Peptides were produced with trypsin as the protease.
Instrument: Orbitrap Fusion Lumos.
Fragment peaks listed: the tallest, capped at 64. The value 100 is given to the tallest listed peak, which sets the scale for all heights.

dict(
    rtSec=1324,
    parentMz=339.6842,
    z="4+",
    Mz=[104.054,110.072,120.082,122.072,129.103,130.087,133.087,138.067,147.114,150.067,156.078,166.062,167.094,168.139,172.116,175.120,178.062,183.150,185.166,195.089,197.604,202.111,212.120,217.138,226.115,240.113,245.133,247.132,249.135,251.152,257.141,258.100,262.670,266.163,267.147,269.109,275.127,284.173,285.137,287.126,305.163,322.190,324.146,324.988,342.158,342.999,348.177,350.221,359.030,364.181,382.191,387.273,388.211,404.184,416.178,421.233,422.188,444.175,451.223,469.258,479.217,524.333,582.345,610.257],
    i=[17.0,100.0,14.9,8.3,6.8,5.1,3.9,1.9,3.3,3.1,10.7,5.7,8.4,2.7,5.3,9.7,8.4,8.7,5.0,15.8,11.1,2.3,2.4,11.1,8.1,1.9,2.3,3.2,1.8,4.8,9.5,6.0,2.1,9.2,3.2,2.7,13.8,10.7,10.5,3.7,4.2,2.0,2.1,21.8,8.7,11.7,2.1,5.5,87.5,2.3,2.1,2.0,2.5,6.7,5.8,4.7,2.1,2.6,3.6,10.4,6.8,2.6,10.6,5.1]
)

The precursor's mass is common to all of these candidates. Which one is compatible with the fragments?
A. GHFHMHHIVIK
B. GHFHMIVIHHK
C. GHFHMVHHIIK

Selected: B, GHFHMIVIHHK. Matched b and y ion counts: 6 for A, 8 for B and 6 for C.

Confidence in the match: almost certain, 99%
Fragment ions: immonium H (110.072), immonium M (104.054), b_2 (195.089), immonium F (120.082), y_2 (284.173), y_2-H2O (266.163), b_3 (342.158), a_2 (167.094), b_4 (479.217), y_1-H2O (129.103), internal-FHM (416.178), internal-VIH (350.221), y_1-NH3 (130.087), b_5 (610.257), y_3 (421.233), a_4 (451.223), y_1 (147.114), y_2-NH3 (267.147), internal-IHH (388.211), b_3-H2O (324.146), internal-HMI (382.191), b_4^2 (240.113)